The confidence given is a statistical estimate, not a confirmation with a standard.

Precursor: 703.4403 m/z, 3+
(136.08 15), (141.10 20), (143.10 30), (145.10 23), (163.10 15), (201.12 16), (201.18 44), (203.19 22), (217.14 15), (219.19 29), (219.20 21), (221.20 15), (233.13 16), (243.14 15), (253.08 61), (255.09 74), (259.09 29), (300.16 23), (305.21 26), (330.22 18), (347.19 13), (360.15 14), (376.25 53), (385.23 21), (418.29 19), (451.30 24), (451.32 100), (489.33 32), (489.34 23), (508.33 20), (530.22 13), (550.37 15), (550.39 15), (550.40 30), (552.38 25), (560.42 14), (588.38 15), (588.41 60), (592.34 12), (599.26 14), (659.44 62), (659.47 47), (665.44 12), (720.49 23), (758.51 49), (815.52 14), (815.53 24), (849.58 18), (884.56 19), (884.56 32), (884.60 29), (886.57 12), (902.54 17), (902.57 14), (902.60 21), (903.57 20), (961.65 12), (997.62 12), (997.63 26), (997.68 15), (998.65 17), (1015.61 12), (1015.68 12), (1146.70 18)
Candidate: [iTRAQ8plex]-ALVAVGSLMLEGLVK[iTRAQ8plex] - 99%
Share of listed intensity explained: 33%
Bond coverage: 11 of 14
Organism: Arachis hypogaea
Neutral mass: 2107.299 Da
Order taken from the database: L8-M9, L10-E11, G12-L13
Peak annotations:
- internal-LEG, 300.16
- b1, 376.25
- y1, 451.32
- b2, 489.33
- y2, 550.39
- b3, 588.41
- b4, 659.44
- y4, 720.49
- b5, 758.51
- b6, 815.53
- b7-H2O, 884.56
- b7, 902.57
- b8-H2O, 997.63
- b9, 1146.70

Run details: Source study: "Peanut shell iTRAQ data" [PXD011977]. Sampled organism(s): Arachis hypogaea. Sample details: run type: fraction series; material: shell; extract: high-pH reversed-phase peptide fraction; itraq channels: mixed treatment conditions. Proteins were subjected to digestion with trypsin. Acquisition was done on TripleTOF 5600.